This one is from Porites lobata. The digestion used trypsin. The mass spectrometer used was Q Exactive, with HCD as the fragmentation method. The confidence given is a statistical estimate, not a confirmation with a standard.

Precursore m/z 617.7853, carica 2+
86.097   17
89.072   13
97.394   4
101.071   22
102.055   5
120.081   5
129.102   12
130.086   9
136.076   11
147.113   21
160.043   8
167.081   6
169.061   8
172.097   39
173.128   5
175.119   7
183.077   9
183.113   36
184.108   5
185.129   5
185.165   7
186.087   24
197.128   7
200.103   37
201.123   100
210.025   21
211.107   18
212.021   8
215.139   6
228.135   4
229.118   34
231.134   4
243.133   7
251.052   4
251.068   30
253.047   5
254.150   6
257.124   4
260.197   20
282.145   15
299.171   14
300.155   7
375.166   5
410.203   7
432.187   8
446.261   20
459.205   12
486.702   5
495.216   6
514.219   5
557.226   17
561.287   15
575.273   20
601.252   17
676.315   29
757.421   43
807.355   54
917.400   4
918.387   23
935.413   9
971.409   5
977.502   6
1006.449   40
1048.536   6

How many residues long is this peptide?
It has 11 residues.

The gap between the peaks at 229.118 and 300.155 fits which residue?
The step is 71.037; alanine (A) has residue mass 71.037 and matches it.

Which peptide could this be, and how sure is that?
EVAQMDDGELK
Confidence: 0.99

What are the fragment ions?
  201.123 a2
  807.355 y7
  1006.449 y9
  200.103 internal AQ
  229.118 b2
  676.315 y6
  918.387 y8-NH3
  101.071 imm(Q)
  147.113 y1
  446.261 y4
  260.197 y2
  211.107 b2-H2O
  86.097 imm(L/I)
  282.145 b3-H2O
  561.287 y5
  299.171 internal VAQ
  459.205 y8-H2O++
  129.102 y1-H2O
  935.413 y8
  130.086 y1-NH3
  243.133 internal EL
  410.203 b4-H2O
  300.155 b3
  495.216 y9-NH3++
  215.139 internal EL-CO
  102.055 a1
  917.400 y8-H2O

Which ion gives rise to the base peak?
That's a2 at m/z 201.123, in other words the first 2 residues (EV), charge 1+, minus CO.

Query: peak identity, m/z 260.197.
Assignment for m/z 260.197: y2, i.e. the last 2 residues (LK), charge 1+.